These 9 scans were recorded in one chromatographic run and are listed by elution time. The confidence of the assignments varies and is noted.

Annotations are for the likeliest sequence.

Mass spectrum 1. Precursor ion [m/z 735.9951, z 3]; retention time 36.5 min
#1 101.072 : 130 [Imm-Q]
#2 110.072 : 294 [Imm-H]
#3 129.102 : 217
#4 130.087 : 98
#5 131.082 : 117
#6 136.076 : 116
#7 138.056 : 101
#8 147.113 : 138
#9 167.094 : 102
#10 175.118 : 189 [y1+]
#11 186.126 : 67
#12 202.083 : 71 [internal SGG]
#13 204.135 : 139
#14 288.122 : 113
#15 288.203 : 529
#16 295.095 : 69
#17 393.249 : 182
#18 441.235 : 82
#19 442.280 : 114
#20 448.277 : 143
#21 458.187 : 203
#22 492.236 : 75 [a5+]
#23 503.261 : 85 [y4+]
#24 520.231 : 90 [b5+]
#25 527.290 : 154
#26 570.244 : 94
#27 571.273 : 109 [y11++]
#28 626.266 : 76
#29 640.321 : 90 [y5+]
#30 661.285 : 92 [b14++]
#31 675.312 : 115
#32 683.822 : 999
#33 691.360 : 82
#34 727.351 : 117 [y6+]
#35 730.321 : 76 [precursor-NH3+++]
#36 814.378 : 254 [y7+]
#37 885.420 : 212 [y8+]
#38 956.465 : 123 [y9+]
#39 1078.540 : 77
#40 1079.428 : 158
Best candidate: SGTHHAENSSGGQAASSHEQAR
Conf.: 0.90

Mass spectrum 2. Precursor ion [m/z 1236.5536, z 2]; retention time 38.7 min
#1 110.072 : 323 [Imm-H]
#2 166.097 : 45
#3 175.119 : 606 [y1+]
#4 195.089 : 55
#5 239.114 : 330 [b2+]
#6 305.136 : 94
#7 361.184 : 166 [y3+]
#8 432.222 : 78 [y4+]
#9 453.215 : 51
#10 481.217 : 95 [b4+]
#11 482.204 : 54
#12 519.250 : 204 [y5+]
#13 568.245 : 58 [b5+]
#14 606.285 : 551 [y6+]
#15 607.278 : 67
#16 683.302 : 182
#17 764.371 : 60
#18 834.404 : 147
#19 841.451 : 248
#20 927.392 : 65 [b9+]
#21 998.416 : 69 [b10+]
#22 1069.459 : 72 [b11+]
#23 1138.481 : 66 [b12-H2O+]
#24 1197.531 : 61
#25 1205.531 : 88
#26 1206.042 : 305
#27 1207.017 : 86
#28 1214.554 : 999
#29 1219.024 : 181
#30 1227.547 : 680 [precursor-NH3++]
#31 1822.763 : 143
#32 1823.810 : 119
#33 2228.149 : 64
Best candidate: HTQNSSSGQAASSHEQ[+0.9840]ARSSAGER isolated at M+1
Conf.: 0.80
Other contenders: HTQNSSSGQAASSHEQARSSAGER isolated at M+2 - 0.05
The extra dalton could be deamidation or an isotope peak.

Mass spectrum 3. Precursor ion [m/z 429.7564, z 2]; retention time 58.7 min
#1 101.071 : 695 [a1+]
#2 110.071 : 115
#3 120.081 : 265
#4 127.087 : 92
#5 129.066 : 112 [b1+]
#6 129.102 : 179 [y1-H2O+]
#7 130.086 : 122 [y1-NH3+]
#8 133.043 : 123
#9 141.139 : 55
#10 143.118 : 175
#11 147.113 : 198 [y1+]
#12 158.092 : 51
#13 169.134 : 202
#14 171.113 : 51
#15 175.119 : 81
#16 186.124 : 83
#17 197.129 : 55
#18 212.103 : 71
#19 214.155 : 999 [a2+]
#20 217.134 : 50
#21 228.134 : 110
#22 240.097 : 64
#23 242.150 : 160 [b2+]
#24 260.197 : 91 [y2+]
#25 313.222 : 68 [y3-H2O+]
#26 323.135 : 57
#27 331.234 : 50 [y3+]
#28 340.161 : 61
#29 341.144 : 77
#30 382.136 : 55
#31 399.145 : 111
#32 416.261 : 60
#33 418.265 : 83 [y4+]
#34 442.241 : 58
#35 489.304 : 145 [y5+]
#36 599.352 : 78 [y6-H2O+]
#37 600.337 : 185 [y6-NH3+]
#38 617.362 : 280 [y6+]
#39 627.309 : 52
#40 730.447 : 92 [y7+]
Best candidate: [+57.0215]-ALQASALK
Conf.: 0.85

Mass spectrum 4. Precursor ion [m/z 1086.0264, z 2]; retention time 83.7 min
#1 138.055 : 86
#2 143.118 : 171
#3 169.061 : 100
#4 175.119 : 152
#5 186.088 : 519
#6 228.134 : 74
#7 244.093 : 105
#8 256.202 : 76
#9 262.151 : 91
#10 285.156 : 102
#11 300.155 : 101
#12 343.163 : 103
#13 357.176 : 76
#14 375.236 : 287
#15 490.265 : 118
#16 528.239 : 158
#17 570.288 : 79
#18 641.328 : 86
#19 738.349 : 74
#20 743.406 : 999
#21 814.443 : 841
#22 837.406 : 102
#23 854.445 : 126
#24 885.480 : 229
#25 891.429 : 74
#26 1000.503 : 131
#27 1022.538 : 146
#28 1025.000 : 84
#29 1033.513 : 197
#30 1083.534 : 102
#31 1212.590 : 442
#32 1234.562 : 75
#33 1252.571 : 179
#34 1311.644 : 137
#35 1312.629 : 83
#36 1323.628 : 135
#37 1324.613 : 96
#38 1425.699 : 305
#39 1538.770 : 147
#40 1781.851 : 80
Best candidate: unknown

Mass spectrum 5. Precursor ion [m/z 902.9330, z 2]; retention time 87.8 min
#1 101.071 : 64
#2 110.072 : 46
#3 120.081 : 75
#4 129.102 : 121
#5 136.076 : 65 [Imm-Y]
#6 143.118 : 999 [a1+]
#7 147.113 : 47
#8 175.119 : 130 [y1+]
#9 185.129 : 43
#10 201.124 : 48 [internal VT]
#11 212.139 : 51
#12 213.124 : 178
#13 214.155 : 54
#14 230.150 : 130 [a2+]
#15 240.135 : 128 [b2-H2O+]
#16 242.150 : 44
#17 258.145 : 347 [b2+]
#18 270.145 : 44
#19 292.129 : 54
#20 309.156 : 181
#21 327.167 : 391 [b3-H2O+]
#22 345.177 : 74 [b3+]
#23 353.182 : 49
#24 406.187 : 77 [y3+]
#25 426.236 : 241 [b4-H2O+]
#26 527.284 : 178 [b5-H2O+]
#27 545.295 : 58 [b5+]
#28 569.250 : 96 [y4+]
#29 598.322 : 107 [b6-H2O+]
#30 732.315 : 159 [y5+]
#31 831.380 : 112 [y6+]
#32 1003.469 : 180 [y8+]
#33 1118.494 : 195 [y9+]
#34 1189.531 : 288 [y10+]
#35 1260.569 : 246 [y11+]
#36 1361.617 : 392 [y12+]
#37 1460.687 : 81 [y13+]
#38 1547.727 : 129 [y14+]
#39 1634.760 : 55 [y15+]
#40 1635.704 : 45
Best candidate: [+57.0215]-LSSVTAADTAVYYC[+57.0215]AR
Conf.: 0.85

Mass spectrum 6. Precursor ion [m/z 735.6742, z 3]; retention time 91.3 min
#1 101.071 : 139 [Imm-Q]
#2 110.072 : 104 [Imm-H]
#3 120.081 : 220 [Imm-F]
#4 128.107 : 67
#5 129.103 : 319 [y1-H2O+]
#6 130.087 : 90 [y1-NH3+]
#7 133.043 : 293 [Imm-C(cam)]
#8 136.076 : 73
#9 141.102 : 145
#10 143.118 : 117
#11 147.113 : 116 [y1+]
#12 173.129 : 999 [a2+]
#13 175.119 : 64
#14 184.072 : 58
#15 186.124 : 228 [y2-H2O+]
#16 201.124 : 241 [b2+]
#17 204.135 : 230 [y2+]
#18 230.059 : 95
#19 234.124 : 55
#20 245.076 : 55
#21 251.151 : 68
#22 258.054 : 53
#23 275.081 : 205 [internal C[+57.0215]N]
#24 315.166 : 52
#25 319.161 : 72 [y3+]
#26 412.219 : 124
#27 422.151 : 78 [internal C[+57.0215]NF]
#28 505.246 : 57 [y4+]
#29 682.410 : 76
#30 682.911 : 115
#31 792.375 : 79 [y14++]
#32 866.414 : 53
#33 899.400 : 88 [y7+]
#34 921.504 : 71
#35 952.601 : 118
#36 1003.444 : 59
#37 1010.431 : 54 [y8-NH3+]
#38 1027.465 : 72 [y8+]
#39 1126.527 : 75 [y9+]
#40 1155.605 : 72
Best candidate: TVC[+57.0215]NFTDGALVQHQEWDGK
Conf.: 0.99

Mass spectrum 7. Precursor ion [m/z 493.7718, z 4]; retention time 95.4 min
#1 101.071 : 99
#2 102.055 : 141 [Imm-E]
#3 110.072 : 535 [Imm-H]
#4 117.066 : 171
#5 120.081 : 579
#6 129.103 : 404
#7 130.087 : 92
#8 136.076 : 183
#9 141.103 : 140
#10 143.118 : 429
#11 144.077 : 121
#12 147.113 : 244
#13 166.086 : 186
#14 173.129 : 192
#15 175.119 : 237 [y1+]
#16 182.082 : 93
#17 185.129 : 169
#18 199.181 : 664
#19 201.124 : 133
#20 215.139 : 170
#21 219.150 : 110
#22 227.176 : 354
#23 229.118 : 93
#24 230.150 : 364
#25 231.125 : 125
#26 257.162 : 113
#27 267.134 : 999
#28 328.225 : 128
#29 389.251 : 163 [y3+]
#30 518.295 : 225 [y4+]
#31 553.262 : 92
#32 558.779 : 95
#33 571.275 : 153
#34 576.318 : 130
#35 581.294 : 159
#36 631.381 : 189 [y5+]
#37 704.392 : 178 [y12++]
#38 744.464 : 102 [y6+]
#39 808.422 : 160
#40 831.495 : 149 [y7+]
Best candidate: KH[+57.0215]LEINPDHSIIETLR
Conf.: 0.25
Other contenders: KHLEINPDH[+57.0215]SIIETLR - 0.10
These differ only in where the modification sits.

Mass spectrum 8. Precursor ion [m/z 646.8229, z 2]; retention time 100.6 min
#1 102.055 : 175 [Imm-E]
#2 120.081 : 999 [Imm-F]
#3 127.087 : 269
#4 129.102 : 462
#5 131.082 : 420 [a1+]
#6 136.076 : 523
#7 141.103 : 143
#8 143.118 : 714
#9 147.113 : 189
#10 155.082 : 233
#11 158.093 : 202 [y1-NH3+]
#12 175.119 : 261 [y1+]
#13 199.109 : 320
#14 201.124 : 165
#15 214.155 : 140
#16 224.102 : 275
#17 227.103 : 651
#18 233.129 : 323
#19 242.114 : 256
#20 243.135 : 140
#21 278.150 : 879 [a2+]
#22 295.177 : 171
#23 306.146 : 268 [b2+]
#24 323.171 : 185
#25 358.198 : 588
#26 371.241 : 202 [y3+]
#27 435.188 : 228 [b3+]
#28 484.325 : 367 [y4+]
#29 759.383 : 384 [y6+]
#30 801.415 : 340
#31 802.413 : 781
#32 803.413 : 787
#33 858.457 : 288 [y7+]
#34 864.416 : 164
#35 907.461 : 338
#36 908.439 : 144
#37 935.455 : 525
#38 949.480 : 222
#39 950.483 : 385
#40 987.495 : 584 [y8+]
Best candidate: [+57.0215]-TFEVC[+57.0215]DLPVR
Conf.: 0.45

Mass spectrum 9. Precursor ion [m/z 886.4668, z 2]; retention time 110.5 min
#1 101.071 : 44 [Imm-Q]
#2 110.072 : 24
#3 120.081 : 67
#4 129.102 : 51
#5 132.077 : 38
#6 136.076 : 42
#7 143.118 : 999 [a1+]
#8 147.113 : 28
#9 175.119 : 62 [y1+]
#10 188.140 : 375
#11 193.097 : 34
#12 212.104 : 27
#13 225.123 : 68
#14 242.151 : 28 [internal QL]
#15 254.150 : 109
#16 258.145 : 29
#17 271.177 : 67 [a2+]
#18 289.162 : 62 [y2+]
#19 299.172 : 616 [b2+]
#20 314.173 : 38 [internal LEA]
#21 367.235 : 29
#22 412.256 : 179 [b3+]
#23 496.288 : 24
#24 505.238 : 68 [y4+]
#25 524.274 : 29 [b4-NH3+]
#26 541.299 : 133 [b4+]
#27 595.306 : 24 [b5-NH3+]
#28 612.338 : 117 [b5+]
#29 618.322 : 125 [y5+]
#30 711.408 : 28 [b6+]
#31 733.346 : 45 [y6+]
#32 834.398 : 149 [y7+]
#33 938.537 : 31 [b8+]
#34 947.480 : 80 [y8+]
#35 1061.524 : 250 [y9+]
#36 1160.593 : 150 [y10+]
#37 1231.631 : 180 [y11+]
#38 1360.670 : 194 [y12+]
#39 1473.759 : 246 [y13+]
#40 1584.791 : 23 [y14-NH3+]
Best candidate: [+57.0215]-LQLEAVNITDLSENR
Conf.: 0.70

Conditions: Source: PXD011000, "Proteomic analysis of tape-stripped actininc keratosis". The analysed material came from Homo sapiens. Tape-stripped stratum corneum; RapiGest extraction with sonication and heating, TCEP reduction, iodoacetamide alkylation, trypsin digestion, Oasis HLB desalting; label-free LC-MS/MS on Q Exactive. Sample details: material: skin stratum corneum (tape strip); clinical group: actinic keratosis lesion. Protein cleavage by trypsin. Recorded with HCD fragmentation (instrument: Q Exactive).